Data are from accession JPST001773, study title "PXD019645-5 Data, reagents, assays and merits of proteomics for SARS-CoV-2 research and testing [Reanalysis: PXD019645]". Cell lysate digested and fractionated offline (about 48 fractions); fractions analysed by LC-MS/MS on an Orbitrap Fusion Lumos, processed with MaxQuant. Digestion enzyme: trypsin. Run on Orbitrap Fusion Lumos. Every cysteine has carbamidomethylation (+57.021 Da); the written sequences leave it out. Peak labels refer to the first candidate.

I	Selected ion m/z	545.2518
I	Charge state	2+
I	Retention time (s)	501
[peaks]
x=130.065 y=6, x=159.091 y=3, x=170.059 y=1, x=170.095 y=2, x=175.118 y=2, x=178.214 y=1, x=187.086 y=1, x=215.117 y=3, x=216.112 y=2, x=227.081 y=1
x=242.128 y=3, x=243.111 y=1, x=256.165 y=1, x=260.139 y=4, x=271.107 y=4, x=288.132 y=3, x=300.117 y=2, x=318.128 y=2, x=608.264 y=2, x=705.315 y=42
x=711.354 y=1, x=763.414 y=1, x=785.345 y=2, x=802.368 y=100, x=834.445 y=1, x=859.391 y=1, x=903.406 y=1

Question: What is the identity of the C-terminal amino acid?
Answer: Arginine, i.e. R.

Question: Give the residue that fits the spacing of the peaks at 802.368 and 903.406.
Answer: They sit 101.038 apart, and that matches threonine (T) (residue mass 101.048).

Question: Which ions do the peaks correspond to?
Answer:
y6	802.368
y5	705.315
a2	260.139
immonium W	159.091
b2	288.132
y4	608.264
y1	175.118
y6-NH3	785.345
y7	903.406

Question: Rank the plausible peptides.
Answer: WTPPCCLR [very high]

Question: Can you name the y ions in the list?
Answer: y1, y4, y5, y6 and y7.

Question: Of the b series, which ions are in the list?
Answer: b2.

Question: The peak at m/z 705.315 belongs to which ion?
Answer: The ion y5 gives the peak at m/z 705.315; it corresponds to the last 5 residues (PCCLR), charge 1+.